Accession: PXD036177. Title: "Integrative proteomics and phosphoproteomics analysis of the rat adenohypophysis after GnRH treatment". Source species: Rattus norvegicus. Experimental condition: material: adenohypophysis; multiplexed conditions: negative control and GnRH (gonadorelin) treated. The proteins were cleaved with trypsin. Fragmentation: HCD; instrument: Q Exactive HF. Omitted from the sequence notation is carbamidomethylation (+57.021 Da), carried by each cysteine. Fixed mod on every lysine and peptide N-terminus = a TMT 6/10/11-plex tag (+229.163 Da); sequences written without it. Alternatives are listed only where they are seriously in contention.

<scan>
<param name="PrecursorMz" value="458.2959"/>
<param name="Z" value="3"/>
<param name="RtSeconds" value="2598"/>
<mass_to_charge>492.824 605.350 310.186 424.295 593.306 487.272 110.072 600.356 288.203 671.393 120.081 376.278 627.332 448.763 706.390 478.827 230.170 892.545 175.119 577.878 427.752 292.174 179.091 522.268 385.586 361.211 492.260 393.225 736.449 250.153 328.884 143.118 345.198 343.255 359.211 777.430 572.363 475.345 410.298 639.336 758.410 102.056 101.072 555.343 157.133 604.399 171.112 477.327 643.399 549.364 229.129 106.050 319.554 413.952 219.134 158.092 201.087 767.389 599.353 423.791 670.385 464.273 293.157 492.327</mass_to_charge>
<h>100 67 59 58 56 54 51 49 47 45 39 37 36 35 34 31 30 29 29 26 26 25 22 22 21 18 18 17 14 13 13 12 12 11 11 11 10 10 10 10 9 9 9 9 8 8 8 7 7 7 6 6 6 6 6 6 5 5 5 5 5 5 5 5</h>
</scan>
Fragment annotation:
- 106.050: y1+
- 219.134: y2+
- 424.295: b3++
- 492.824: b4++
- 549.364: b5++
- 577.878: b6++
- 110.072: immonium H
- 120.081: immonium F
- 230.170: tag ion
Sequence: KLFHLGLS (95%)
PTMs: only the fixed ones; Calculated mass: 1371.8644 Da; Error: +1.1 ppm; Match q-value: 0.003; From protein: Sulfide:quinone oxidoreductase, mitochondrial (Sqor, A0A9K3Y7D1); Observed mass: 1371.866 Da; Residues the ladder does not order: K1-F3